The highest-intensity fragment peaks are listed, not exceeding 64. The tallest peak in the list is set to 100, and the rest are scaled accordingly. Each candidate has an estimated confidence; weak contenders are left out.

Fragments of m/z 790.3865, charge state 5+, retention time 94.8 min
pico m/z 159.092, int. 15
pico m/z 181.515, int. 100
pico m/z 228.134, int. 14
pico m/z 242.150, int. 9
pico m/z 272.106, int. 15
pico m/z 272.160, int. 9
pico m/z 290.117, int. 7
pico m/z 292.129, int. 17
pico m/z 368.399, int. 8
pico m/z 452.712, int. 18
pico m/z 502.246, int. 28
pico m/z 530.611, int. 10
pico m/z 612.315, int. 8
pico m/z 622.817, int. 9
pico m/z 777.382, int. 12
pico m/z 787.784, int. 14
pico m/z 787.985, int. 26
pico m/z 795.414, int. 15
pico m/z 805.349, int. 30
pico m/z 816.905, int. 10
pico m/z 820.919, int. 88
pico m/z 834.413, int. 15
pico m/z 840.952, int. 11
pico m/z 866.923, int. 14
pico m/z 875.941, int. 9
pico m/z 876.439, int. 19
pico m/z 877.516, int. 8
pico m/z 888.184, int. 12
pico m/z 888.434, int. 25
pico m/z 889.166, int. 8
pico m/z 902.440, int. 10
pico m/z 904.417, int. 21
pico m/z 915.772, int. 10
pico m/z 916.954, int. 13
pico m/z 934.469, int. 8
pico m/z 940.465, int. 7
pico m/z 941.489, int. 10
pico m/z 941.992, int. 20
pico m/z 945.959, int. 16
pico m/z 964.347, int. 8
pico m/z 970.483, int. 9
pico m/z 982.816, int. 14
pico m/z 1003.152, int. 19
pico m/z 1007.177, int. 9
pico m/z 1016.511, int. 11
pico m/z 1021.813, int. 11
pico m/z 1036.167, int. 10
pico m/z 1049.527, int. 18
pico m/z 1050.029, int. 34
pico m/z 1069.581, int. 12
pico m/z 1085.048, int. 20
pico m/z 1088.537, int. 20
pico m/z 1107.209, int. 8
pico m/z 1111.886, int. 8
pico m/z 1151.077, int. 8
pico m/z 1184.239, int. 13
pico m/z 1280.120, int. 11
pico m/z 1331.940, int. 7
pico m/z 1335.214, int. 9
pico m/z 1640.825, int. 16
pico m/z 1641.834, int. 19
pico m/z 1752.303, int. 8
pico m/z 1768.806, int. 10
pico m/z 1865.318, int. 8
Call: YQADAGAQVVQIFDSWASELQPQDFDVFSGPYIKK (tentative, 60%)
Measured neutral mass: 3946.896 Da
Peak annotations:
mz,ion
820.919,y14²⁺
1050.029,y18²⁺+i
805.349,b8
904.417,b9
1085.048,y19²⁺
941.992,y16²⁺+i
1641.834,y14+i
876.439,y15-NH3²⁺
1049.527,y18²⁺
292.129,b2
1640.825,y14
159.092,imm W
941.489,y16²⁺
875.941,y15-H2O²⁺

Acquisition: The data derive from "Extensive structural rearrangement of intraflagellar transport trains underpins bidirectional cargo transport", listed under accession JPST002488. The biological material was derived from Chlamydomonas reinhardtii. Recorded for this sample: strain: CC-4422 (dhc1b-3, mt+); genotype: dhc1b-3 temperature-sensitive dynein-2 heavy chain mutant; material: cilia; treatment: 34 °C for 10 hours, in situ DSSO cross-linking; medium: Tris-acetate-phosphate (TAP); extract: DSSO cross-linked peptides, size exclusion chromatography fraction; fraction: SEC B2. Protease: trypsin. Data acquired on Orbitrap Eclipse.